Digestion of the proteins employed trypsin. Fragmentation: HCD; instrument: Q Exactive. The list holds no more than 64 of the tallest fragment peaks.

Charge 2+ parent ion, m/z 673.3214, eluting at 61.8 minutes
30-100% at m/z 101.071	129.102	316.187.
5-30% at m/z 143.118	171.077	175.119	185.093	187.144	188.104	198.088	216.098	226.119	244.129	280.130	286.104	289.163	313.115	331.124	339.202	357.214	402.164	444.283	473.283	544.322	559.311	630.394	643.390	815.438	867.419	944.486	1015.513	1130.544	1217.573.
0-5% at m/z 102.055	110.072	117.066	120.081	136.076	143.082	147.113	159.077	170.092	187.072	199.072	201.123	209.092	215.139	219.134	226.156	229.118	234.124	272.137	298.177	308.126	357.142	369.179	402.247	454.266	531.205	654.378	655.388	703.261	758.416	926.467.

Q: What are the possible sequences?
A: [+57.0215]-ASDAEGDVAALNR - strong

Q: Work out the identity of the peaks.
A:
m/z 175.119: y1
m/z 289.163: y2
m/z 402.247: y3
m/z 473.283: y4
m/z 544.322: y5
m/z 643.390: y6
m/z 758.416: y7
m/z 815.438: y8
m/z 944.486: y9
m/z 1015.513: y10
m/z 1130.544: y11
m/z 1217.573: y12
m/z 216.098: b2
m/z 331.124: b3
m/z 402.164: b4
m/z 531.205: b5
m/z 703.261: b7
m/z 272.137: y2-NH3
m/z 926.467: y9-H2O
m/z 198.088: b2-H2O
m/z 313.115: b3-H2O
m/z 101.071: a1
m/z 188.104: a2
m/z 102.055: E immonium

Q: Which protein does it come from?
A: Isoform 2 of Tropomyosin alpha-4 chain (TPM4, P67936-2), residues 78 to 90.